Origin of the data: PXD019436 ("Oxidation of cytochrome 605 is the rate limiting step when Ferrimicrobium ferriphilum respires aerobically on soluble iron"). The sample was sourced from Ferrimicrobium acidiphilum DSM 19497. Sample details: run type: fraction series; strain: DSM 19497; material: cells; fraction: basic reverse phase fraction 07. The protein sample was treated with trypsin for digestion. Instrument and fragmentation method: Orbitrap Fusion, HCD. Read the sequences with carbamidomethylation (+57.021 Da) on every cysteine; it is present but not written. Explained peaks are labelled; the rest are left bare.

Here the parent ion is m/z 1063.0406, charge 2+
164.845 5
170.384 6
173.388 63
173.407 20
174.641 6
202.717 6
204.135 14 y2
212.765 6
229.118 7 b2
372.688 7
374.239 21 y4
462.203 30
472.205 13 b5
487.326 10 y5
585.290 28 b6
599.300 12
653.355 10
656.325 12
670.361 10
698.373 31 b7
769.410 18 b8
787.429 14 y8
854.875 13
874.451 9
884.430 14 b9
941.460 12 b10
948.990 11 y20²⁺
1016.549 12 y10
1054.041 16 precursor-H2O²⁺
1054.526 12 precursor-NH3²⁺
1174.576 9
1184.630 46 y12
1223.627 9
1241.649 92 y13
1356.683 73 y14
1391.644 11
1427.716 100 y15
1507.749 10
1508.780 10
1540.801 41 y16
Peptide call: VEAGDLLADGPATQNGELGLGK, almost certain
Mods: none
Molecular formula: C90H149N25O34
Theoretical neutral mass: 2124.0699 Da
Mass error: -1.5 ppm
Intensity explained: 69%
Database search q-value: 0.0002
Protein match: DNA-directed RNA polymerase subunit beta (rpoB, A0A0D8FWV3)
Position in protein: 687-708
Protein's organism: Ferrimicrobium acidiphilum